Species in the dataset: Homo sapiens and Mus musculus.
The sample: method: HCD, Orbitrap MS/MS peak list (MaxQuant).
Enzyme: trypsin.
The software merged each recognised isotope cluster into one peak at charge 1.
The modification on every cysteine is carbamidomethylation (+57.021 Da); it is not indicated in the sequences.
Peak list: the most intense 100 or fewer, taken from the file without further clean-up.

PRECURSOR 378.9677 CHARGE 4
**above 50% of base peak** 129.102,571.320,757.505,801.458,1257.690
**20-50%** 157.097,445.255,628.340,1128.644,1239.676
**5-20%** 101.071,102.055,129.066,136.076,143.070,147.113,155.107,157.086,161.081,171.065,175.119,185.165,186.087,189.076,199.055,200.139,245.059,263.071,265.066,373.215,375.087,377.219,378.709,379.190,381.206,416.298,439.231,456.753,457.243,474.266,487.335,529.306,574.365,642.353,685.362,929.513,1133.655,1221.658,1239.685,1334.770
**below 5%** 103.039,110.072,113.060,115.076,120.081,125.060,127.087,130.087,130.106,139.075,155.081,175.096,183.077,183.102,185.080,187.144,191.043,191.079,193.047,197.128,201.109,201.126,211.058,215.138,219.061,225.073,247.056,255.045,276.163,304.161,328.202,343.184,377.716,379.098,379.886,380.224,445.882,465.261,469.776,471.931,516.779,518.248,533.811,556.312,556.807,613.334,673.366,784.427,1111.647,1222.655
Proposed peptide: VGVEAKQP[Oxidation]NSAIRK
Estimated probability: 0.75
Other candidates: -
Measured neutral mass: 1511.842 Da
Explained peaks: {"101.07": "imm(Q)", "102.06": "imm(E)", "129.10": "a2+", "130.09": "y1-NH3+", "130.11": "a2+ iso1", "147.11": "y1+", "157.10": "b2+", "200.14": "y3-NH3++", "416.30": "y3+", "456.75": "y8-NH3++", "457.24": "EAKQ internal", "465.26": "y8++", "471.93": "y13+++", "487.34": "y4+", "529.31": "y9++", "556.31": "y10-NH3++", "574.37": "y5+", "784.43": "y7-NH3+", "801.46": "y7+", "929.51": "y8+", "1128.64": "y10+", "1239.68": "y11-H2O+", "1257.69": "y11+"}